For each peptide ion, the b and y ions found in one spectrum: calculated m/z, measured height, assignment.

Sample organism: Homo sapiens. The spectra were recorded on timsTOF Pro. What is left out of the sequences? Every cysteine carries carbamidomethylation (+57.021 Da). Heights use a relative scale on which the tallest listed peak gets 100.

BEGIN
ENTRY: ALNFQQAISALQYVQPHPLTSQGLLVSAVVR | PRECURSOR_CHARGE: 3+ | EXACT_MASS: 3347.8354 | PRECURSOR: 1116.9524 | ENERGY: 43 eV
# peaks
299.17;75.9 "b3"
574.30;44.8 "b5"
773.39;33.6 "b7"
788.96;82.8 "y15++"
837.49;83.6 "y16++"
886.48;9.5 "b8"
1060.57;100.0 "b19++"
1153.16;93.9 "y21++"
1232.19;97.4 "y23++"
1285.69;55.2 "b12"
END

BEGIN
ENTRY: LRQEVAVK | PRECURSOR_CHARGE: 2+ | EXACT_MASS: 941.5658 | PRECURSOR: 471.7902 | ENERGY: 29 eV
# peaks
270.19;34.6 "b2"
317.22;36.2 "y3"
398.25;26.4 "b3"
416.29;37.4 "y4"
527.29;100.0 "b4"
626.36;11.4 "b5"
673.39;23.2 "y6"
697.40;81.9 "b6"
796.47;33.5 "b7"
829.49;22.8 "y7"
END

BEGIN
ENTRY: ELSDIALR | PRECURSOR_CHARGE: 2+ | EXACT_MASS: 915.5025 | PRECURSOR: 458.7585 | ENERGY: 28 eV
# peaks
359.24;100.0 "y3"
472.32;53.9 "y4"
587.35;35.2 "y5"
674.38;19.5 "y6"
787.47;28.7 "y7"
END

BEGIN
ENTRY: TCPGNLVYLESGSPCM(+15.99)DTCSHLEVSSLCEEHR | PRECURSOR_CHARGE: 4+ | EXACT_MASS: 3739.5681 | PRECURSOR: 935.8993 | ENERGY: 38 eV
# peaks
262.09;57.3 "b2"
530.20;41.2 "b5"
570.26;58.1 "y4"
643.29;74.2 "b6"
730.29;67.0 "y5"
742.36;85.5 "b7"
748.35;75.0 "y12++"
791.87;86.3 "y13++"
905.42;48.4 "b8"
1018.50;38.7 "b9"
1053.44;42.8 "y17++"
1147.55;22.6 "b10"
1181.98;88.8 "y19++"
1234.58;39.5 "b11"
1297.52;100.0 "y22++"
1362.04;62.1 "y23++"
1362.57;55.7 "b24++"
1378.63;23.4 "b13"
1418.59;19.4 "y24++"
END

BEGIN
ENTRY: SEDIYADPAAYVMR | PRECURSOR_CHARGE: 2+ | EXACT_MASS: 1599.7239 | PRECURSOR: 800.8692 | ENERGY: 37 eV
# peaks
332.11;99.0 "b3"
445.19;47.6 "b4"
608.26;100.0 "b5"
807.42;94.3 "y7"
922.45;64.7 "y8"
993.48;33.3 "y9"
1156.55;47.6 "y10"
1196.51;88.6 "b11"
1384.66;43.8 "y12"
END

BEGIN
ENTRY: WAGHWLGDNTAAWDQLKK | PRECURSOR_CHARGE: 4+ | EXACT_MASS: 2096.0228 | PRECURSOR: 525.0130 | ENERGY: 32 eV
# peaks
258.12;44.2 "b2"
275.21;40.9 "y2"
388.29;49.0 "y3"
444.75;41.8 "y7++"
452.20;48.6 "b4"
516.35;44.2 "y4"
631.38;100.0 "y5"
638.28;15.9 "b5"
673.84;49.0 "y12++"
751.37;37.0 "b6"
791.35;65.9 "b14++"
808.39;32.7 "b7"
817.46;86.5 "y6"
888.49;55.3 "y7"
923.42;42.3 "b8"
959.53;35.6 "y8"
1037.46;30.8 "b9"
1060.58;81.2 "y9"
END

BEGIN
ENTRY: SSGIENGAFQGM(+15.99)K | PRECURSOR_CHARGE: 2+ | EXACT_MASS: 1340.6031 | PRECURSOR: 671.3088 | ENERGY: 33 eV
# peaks
345.18;94.6 "b4"
351.17;48.5 "y3"
479.23;93.8 "y4"
626.30;49.2 "y5"
645.28;56.2 "b7"
697.33;53.9 "y6"
754.36;21.5 "y7"
863.39;59.2 "b9"
868.40;79.2 "y8"
991.45;48.5 "b10"
997.44;100.0 "y9"
1048.47;76.9 "b11"
1167.55;52.3 "y11"
1195.50;18.5 "b12"
1254.58;34.6 "y12"
END

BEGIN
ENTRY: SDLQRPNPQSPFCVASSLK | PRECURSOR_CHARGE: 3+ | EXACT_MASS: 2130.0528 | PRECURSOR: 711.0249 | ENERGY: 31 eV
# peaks
406.21;57.6 "b7++"
434.26;72.7 "y4"
444.21;32.1 "b4"
504.76;55.2 "y9++"
505.30;60.0 "y5"
518.76;30.9 "b9++"
548.28;81.2 "y10++"
562.28;75.1 "b10++"
600.31;44.8 "b5"
604.37;49.1 "y6"
660.83;55.8 "y12++"
697.36;81.2 "b6"
764.40;33.3 "y7"
766.38;32.7 "y14++"
811.41;78.8 "b7"
813.89;100.0 "b14++"
844.43;66.7 "y15++"
849.41;26.7 "b15++"
908.46;40.6 "b8"
908.46;65.5 "y16++"
911.47;26.7 "y8"
965.00;49.1 "y17++"
1008.52;60.6 "y9"
1036.52;23.0 "b9"
1095.55;55.2 "y10"
1123.55;46.1 "b10"
1223.61;15.8 "y11"
END

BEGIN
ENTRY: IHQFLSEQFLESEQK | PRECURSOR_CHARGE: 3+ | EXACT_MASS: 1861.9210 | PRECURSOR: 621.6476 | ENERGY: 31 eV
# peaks
379.21;68.3 "b3"
440.72;67.7 "y7++"
491.25;83.9 "y4"
526.28;5.4 "b4"
569.27;13.4 "y9++"
620.29;47.3 "y5"
622.33;32.3 "b10++"
639.36;35.5 "b5"
726.39;18.8 "b6"
733.37;93.6 "y6"
855.44;40.9 "b7"
880.44;28.5 "y7"
983.49;100.0 "b8"
1008.50;35.5 "y8"
1130.56;29.6 "b9"
END

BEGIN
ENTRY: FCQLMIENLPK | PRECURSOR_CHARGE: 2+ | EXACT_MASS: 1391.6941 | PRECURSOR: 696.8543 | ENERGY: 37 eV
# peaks
308.11;85.5 "b2"
436.16;28.3 "b3"
471.29;100.0 "y4"
549.25;54.3 "b4"
680.29;37.0 "b5"
713.42;89.1 "y6"
844.46;52.9 "y7"
922.42;42.7 "b7"
957.54;55.1 "y8"
1085.60;37.0 "y9"
1149.54;39.1 "b9"
1245.63;73.2 "y10"
END

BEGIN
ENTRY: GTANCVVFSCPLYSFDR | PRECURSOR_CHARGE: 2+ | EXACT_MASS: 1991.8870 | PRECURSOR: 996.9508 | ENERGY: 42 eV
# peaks
344.16;100.0 "b4"
524.25;44.0 "y4"
603.26;30.3 "b6"
687.31;40.5 "y5"
702.32;78.0 "b7"
800.39;28.0 "y6"
849.39;53.6 "b8"
897.45;90.5 "y7"
1057.48;56.0 "y8"
1096.46;44.7 "b10"
1291.58;26.8 "y10"
1390.65;48.2 "y11"
1649.75;60.7 "y13"
END

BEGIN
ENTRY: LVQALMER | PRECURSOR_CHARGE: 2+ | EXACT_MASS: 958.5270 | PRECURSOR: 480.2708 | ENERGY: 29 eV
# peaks
435.20;86.2 "y3"
548.29;100.0 "y4"
619.32;40.0 "y5"
747.38;67.5 "y6"
846.45;93.8 "y7"
END

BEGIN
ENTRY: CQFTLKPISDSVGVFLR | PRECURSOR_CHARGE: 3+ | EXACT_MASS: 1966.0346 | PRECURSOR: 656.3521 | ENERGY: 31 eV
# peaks
289.10;75.8 "b2"
537.21;78.3 "b4"
591.36;65.8 "y5"
595.33;57.1 "y11++"
650.30;66.5 "b5"
715.92;57.8 "y13++"
766.45;36.6 "y14++"
777.46;37.9 "y7"
839.98;64.0 "y15++"
892.49;23.0 "y8"
979.52;100.0 "y9"
1092.60;23.0 "y10"
1189.66;46.6 "y11"
1277.62;32.9 "b11"
END